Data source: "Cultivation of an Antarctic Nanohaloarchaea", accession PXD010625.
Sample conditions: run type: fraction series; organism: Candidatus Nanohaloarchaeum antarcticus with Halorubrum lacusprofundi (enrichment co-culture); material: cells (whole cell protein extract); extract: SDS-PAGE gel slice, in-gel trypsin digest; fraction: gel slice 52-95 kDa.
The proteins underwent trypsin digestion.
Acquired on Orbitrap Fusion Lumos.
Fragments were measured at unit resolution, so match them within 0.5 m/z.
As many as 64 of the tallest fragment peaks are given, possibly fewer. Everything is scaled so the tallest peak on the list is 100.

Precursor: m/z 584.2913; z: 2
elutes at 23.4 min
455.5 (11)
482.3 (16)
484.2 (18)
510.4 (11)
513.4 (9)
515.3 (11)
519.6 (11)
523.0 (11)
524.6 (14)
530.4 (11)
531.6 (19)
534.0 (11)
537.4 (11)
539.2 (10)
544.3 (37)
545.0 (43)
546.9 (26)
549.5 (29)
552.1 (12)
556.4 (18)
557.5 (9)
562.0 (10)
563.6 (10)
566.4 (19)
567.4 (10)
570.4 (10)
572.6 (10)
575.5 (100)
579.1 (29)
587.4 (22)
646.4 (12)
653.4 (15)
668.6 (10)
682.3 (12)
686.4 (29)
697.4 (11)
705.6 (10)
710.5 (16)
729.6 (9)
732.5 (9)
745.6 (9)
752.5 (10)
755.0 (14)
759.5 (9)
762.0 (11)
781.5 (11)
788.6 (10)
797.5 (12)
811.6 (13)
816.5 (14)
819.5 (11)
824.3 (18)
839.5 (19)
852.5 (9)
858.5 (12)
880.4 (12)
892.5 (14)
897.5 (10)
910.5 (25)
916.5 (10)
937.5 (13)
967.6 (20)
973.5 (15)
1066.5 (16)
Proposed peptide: EAGAEEVH[Carbamidomethyl]LR [0.75]; else EAGAE[Carbamidomethyl]EVHLR [0.10]
Measured neutral mass: 1166.568 Da
Annotated peaks (first sequence): [(482.3, "y3"), (710.5, "y5"), (839.5, "y6"), (910.5, "y7"), (967.6, "y8"), (587.4, "b6"), (686.4, "b7"), (880.4, "b8"), (892.5, "y7-H2O"), (575.5, "precursor-H2O^2")]